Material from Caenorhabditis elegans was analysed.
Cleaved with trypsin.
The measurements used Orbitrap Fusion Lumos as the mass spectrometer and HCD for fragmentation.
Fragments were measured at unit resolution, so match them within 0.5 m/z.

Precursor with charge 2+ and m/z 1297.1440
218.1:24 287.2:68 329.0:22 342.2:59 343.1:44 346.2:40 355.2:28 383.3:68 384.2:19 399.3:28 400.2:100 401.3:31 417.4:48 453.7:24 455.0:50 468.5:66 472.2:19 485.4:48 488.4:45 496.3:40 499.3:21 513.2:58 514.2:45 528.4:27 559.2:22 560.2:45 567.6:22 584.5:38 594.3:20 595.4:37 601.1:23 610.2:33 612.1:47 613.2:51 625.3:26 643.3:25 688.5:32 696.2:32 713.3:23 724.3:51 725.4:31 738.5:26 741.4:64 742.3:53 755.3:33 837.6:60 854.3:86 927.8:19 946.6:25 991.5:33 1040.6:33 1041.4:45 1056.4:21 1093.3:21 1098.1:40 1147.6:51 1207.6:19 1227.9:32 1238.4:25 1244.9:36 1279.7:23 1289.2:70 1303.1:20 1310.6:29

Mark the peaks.
218.1 -> y2, 346.2 -> y3, 417.4 -> y4, 488.4 -> y5, 559.2 -> y6, 688.5 -> y7, 1147.6 -> y11, 1310.6 -> y12, 991.5 -> y17²⁺, 287.2 -> b3, 400.2 -> b4, 513.2 -> b5, 612.1 -> b6, 741.4 -> b7, 854.3 -> b8, 1040.6 -> b9, 399.3 -> y4-H2O, 594.3 -> b6-H2O, 724.3 -> b7-NH3, 713.3 -> a7 or y13²⁺, 401.3 -> b4 13C, 725.4 -> b7-NH3 13C

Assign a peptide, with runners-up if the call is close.
GNDLLVEIWQDYTTQEEAAAKAK (0.99)

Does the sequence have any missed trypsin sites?
After K21; 1 in total.